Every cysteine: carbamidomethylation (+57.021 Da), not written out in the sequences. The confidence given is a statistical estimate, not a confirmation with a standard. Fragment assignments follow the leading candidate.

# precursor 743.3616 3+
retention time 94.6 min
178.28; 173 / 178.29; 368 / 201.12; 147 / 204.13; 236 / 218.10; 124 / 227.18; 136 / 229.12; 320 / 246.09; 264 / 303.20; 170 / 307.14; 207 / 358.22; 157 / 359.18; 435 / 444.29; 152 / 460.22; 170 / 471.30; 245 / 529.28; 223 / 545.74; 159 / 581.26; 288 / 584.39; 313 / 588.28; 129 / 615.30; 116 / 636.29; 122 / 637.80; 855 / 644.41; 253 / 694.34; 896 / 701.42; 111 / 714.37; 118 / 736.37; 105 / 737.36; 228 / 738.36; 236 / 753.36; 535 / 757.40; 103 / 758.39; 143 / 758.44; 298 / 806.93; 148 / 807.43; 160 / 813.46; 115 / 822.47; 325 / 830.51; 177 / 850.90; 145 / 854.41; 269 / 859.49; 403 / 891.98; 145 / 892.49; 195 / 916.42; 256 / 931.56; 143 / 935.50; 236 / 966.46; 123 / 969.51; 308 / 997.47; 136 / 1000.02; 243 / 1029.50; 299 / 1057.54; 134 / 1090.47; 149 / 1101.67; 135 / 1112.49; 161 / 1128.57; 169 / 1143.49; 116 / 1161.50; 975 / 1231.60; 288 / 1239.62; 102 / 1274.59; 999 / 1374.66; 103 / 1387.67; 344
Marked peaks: y6 753.36; b10 969.51; b12 1231.60; y7 854.41; precursor-H2O 3+ 737.36; b6 529.28; y2 307.14; y9 1112.49; y8 997.47; b13 1374.66
Peptide candidates:
1. VGAGPFPTELFDE[Methyl]TGEFLCK | 0.40
Neutral mass: 2227.063 Da

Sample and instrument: Sample species: Escherichia coli. Conditions of this sample: fraction: peptide SEC fraction 7. Digestion: trypsin. Setup: Orbitrap Fusion Lumos, HCD.